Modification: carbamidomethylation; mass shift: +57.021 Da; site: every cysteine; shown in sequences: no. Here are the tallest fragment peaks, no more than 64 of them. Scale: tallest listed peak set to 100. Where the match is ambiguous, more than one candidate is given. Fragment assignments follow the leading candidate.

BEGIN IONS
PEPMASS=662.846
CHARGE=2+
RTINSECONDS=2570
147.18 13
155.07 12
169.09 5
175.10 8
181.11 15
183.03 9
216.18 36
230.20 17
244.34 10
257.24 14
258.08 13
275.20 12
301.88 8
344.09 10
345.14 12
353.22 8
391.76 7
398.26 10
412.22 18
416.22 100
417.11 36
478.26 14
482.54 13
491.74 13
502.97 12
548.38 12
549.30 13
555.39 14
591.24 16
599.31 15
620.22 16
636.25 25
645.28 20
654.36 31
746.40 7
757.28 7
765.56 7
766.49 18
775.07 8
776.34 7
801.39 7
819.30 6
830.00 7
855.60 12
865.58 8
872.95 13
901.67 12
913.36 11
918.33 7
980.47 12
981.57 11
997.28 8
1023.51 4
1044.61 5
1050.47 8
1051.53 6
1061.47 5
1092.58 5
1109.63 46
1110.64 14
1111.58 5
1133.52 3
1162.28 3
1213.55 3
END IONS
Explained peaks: 147.18: y1, 275.20: y2, 412.22: y3, 766.49: y6, 865.58: y7, 980.47: y8, 1109.63: y9, 555.39: y9^2, 216.18: b2, 345.14: b3, 913.36: b8, 1050.47: b9, 257.24: y2-H2O, 1092.58: y9-NH3, 1051.53: b9 M+1, 1110.64: y9 M+1
Likeliest peptide: SQEDVLQLHQK
Chance of being right: 99%
Other candidates: none
Mods: none
Elemental formula: C56H93N17O20
Explained intensity: 28%
Bonds covered: 7 of 10
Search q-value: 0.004
Source protein: Proteasome subunit beta (psmb5, Q6IQD0)
Residues: 253-263
Measured neutral mass: 1323.677 Da
Stretches of unproven order: S1-Q2, L6-L8

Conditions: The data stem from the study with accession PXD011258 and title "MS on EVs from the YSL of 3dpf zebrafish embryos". The sample was taken from Danio rerio. Peptides were generated by digestion with trypsin. The instrument was LTQ Orbitrap, and the fragmentation method was HCD. Low-resolution MS/MS; allow 0.5 m/z on fragment masses.